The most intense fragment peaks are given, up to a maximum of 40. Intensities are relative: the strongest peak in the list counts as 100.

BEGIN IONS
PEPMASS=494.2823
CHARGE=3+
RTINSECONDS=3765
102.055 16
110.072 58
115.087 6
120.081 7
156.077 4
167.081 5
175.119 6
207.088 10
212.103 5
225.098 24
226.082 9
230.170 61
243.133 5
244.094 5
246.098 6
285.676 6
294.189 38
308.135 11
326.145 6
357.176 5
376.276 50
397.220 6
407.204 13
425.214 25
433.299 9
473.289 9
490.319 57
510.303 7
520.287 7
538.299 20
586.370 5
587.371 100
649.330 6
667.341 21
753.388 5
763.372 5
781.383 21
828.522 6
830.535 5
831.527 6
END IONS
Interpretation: HSTVLENLPNK(tmt) (prob. 99%)
Modifications: a TMT 6/10/11-plex tag on K11
Formula: C62[13C]4H110N17[15N]O20
Monoisotopic mass: 1479.8248 Da
Share of listed intensity explained: 90%
Measured neutral mass: 1479.825 Da
Residues the ladder does not order: H1-S2
Assignments: 102.055 [immonium E] | 110.072 [immonium H] | 207.088 [b2-H2O] | 212.103 [PN internal] | 225.098 [b2] | 226.082 [EN-H2O internal] | 230.170 [tag ion] | 243.133 [LE internal] | 244.094 [EN internal] | 285.676 [y3-NH3++] | 294.189 [y3++] | 308.135 [b3-H2O] | 326.145 [b3] | 357.176 [LEN internal] | 376.276 [y1] | 397.220 [a4] | 407.204 [b4-H2O] | 425.214 [b4] | 473.289 [y2-NH3] | 490.319 [y2] | 510.303 [a5] | 520.287 [b5-H2O] | 538.299 [b5] | 587.371 [y3] | 649.330 [b6-H2O] | 667.341 [b6] | 753.388 [a7] | 763.372 [b7-H2O] | 781.383 [b7]

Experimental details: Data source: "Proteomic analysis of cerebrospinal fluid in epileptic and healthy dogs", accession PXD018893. Taxonomy: Canis lupus familiaris. Experimental condition: material: cerebrospinal fluid. The proteins underwent trypsin digestion. Analysis was carried out on Q Exactive Plus.